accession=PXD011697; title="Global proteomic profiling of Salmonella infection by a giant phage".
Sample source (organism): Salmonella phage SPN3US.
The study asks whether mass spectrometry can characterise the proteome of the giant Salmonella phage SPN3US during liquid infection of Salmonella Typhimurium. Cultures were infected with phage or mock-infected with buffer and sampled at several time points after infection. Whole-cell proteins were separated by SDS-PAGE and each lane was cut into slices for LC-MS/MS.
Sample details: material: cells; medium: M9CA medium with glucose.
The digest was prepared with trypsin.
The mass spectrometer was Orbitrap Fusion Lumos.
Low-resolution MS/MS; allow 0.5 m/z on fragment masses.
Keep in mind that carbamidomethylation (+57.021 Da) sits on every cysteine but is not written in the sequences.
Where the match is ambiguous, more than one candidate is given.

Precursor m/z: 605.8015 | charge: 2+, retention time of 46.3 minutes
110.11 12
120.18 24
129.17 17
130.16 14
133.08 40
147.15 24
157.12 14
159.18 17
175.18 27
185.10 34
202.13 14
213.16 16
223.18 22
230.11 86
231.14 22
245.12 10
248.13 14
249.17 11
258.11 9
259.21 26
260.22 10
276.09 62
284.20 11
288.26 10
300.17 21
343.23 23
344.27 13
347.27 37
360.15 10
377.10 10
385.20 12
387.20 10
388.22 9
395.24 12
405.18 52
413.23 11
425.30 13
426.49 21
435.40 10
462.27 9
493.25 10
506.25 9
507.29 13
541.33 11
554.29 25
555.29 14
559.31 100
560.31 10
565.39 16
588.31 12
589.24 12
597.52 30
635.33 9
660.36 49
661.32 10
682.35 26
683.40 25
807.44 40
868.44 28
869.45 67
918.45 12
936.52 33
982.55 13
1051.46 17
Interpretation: NDIWQEHIR (prob. 0.99)
Mods: none | Precursor error: -0.5 ppm | Intensity explained: 22% | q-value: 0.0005 | Taxon: Salmonella phage | Residues whose order the peaks leave open: N1-D2
Peaks accounted for: 230.11 b2 | 868.44 y6 | 175.18 y1 | 682.35 y5 | 554.29 y4 | 343.23 b3 | 159.18 W immonium | 213.16 b2-NH3 | 157.12 y1-H2O | 202.13 a2 | 425.30 y3 | 110.11 H immonium | 288.26 y2